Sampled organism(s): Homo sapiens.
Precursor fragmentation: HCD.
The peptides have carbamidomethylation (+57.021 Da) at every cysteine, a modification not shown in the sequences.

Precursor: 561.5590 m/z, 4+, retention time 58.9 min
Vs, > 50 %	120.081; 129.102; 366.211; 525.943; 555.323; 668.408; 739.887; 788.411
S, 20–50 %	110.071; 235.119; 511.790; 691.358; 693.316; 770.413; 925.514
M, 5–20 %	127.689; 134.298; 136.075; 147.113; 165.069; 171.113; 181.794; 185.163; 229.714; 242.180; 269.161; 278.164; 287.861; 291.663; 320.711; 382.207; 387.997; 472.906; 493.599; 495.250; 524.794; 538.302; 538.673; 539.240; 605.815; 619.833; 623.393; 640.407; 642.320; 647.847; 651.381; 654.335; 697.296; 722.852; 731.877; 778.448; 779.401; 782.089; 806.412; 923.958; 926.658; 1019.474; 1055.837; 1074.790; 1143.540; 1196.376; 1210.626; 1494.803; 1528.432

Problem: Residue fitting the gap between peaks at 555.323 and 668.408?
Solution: Gap of 113.085 observed, consistent with residue mass 113.084 for leucine or isoleucine (L/I).

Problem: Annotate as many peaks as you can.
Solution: immonium H (110.071), immonium F (120.081), int. GI (171.113), int. PH (235.119), y2+ (269.161), b5++ (278.164), y3+ (366.211), y14+++ (493.599), y4+ (495.250), y15+++ (525.943), b5-NH3+ (538.302), b5+ (555.323), y5+ (642.320), y12++ (647.847), b6-NH3+ (651.381), b6+ (668.408), y13++ (691.358), y14++ (739.887), y6+ (770.413), y15-H2O++ (779.401), y15++ (788.411)

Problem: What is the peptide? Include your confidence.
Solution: KLQQGIPPSGPAGELKFEPHI (99%)

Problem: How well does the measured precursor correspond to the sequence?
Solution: The mass error is -1.8 ppm, as the calculated m/z is 561.5600.